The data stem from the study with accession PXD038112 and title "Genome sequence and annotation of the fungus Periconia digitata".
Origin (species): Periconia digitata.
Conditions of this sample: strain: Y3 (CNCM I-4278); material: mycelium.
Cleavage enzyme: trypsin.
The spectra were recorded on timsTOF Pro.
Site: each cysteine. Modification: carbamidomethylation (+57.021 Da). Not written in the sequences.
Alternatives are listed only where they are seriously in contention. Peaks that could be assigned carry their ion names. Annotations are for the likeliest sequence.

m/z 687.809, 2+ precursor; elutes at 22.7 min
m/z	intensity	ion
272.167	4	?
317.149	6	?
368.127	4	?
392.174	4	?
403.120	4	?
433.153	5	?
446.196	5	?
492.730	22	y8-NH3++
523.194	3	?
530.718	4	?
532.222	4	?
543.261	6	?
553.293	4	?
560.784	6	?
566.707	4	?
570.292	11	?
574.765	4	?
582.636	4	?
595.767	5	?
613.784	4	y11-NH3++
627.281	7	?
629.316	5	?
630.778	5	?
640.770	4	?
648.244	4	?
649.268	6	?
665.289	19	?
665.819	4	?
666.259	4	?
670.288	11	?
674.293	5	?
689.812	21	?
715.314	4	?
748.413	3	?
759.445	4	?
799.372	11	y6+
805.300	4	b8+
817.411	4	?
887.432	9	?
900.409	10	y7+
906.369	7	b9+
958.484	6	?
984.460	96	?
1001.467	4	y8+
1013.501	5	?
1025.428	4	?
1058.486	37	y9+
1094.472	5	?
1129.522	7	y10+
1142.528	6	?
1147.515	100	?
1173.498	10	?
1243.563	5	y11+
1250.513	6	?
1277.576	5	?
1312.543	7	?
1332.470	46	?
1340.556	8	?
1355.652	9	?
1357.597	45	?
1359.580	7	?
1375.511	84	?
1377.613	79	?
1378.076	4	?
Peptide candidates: {"MNAGTTNDTFFR": "high, 99%"}
Mods: none
Elemental formula: C58H87N17O20S
Share of listed intensity explained: 13%
Source protein: 26S proteasome regulatory subunit RPN2 (PDIGIT_LOCUS9031, A0A9W4XLF8)
Position in protein: 480-491
Taxon: Periconia digitata
Observed mass: 1373.603 Da
Stretches of unproven order: N7-D8, F10-R12